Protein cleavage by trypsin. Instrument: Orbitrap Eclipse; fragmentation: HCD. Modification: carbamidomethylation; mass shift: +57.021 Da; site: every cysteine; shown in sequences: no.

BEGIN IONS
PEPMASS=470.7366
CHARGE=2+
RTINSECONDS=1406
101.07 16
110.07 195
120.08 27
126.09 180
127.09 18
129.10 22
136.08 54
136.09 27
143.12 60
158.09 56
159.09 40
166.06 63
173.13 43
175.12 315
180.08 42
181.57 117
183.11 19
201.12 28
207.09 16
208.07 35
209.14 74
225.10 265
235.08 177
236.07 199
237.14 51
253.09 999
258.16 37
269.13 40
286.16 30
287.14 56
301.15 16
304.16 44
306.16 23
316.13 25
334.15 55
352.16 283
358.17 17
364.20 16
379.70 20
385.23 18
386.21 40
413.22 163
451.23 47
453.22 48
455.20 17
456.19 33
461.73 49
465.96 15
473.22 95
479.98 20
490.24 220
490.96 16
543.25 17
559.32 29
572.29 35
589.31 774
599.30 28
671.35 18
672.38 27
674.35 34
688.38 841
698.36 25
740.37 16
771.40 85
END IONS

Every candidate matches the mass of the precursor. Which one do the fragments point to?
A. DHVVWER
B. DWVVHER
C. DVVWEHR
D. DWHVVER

A fits best.

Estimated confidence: secure
Explained peaks: 175.12 y1, 304.16 y2, 490.24 y3, 589.31 y4, 688.38 y5, 413.22 y6(2+), 253.09 b2, 352.16 b3, 451.23 b4, 158.09 y1-17, 286.16 y2-18, 287.14 y2-17, 473.22 y3-17, 572.29 y4-17, 671.35 y5-17, 235.08 b2-18, 334.15 b3-18, 225.10 a2, 461.73 precursor-18(2+), 209.14 internal HV-28, 237.14 internal HV, 316.13 internal WE, 385.23 internal VVW, 110.07 immonium H, 159.09 immonium W